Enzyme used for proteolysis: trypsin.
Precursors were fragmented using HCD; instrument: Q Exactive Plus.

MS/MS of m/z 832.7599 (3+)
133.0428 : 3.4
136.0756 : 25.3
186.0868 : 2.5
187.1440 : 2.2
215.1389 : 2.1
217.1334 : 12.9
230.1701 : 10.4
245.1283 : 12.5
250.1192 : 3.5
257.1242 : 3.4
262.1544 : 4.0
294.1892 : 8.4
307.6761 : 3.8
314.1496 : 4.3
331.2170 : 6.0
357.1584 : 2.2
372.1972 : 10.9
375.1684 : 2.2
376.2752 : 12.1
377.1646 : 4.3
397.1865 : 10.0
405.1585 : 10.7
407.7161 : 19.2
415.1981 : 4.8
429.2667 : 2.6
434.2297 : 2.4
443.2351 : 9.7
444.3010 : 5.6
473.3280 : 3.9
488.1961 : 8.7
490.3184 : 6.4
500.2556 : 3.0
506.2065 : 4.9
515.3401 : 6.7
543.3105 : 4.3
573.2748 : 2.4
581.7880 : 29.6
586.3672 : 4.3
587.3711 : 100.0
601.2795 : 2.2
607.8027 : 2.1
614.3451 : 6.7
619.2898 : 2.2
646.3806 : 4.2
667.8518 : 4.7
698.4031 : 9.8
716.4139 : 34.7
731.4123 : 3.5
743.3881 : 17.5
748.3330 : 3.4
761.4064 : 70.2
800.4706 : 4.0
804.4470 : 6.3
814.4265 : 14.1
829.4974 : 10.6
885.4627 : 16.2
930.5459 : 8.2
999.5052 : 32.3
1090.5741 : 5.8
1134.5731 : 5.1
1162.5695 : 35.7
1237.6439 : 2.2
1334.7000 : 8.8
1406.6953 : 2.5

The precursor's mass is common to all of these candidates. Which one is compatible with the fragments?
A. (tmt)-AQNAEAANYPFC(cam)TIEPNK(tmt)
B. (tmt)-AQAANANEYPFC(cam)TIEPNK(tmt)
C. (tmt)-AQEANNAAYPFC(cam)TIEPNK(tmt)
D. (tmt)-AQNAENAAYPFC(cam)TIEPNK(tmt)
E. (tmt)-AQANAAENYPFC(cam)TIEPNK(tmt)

Choice A, (tmt)-AQNAEAANYPFC(cam)TIEPNK(tmt). The number of matched b and y ions is 20 for A, 15 for B, 16 for C, 18 for D and 17 for E.

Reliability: firm
What each peak is: {"133.0428": "Imm-C(cam)", "136.0756": "Imm-Y", "186.0868": "int NA", "187.1440": "int TI-28", "215.1389": "int TI", "217.1334": "int PF-28", "230.1701": "whole tag", "245.1283": "int PF", "257.1242": "int AAN", "294.1892": "y3^2+", "375.1684": "int NYP", "376.2752": "y1", "405.1585": "int PFC(cam)", "429.2667": "b2", "490.3184": "y2", "506.2065": "int PFC(cam)T", "543.3105": "b3", "587.3711": "y3", "614.3451": "b4", "619.2898": "int PFC(cam)TI", "667.8518": "y9^2+", "698.4031": "y4-18", "716.4139": "y4", "743.3881": "b5", "748.3330": "int PFC(cam)TIE", "814.4265": "b6", "829.4974": "y5", "885.4627": "b7", "930.5459": "y6", "999.5052": "b8", "1090.5741": "y7", "1134.5731": "a9", "1162.5695": "b9", "1237.6439": "y8", "1334.7000": "y9", "1406.6953": "b11"}